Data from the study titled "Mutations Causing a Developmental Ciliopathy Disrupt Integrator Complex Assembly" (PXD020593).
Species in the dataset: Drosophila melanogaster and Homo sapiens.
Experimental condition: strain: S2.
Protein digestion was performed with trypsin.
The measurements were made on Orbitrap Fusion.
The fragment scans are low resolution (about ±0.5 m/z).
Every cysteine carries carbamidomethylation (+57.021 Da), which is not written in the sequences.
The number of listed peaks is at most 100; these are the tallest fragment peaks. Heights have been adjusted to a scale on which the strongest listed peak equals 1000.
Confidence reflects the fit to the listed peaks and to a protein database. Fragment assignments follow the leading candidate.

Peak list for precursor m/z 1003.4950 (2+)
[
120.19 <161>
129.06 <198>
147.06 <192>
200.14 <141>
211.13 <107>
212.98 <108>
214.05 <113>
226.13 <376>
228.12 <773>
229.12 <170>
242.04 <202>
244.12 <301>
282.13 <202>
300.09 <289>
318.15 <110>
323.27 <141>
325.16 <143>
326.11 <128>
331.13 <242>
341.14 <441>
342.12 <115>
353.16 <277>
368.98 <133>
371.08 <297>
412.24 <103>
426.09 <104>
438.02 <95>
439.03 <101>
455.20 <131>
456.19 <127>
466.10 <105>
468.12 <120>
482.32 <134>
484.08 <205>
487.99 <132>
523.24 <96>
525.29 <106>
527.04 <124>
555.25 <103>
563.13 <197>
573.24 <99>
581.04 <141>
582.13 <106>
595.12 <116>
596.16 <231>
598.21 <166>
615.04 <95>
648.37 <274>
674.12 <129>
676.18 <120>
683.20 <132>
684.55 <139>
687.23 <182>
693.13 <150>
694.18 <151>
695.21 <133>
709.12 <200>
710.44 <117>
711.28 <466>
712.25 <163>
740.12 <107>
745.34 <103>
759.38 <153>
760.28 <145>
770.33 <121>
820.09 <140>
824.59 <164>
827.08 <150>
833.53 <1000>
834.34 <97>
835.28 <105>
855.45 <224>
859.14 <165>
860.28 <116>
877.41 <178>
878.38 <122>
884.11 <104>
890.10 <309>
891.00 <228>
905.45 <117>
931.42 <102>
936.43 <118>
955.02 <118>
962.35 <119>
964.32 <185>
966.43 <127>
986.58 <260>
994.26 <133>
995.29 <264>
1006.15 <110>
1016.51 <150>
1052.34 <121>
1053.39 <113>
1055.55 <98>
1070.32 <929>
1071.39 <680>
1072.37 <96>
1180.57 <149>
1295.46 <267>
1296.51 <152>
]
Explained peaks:
  147.06 y1
  244.12 y2
  331.13 y3
  573.24 y5
  687.23 y6
  1070.32 y10
  1295.46 y12
  648.37 y12^2
  833.53 y16^2
  890.10 y17^2
  228.12 b2
  341.14 b3
  711.28 b7
  936.43 b9
  129.06 y1-H2O
  226.13 y2-H2O
  555.25 y5-H2O
  211.13 b2-NH3
  694.18 b7-NH3
  200.14 a2
  525.29 a5
  712.25 b7 13C
  1071.39 y10 13C
  1296.51 y12 13C
Interpretation: LNLPDSAPQPNGDNELSPK
Match probability: 99%
Elemental formula: C85H136N24O32; Monoisotopic mass: 2004.9752 Da; Mass error: +0.1 ppm; Share of listed intensity explained: 41%; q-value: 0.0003; Protein match: Protein suppressor of forked (su(f), P25991); Location: 679-697; Organism: Drosophila melanogaster; Precursor neutral mass: 2004.975 Da; Residues the ladder does not order: L1-N2, P4-A7, P8-Q9, P10-D13, E15-L16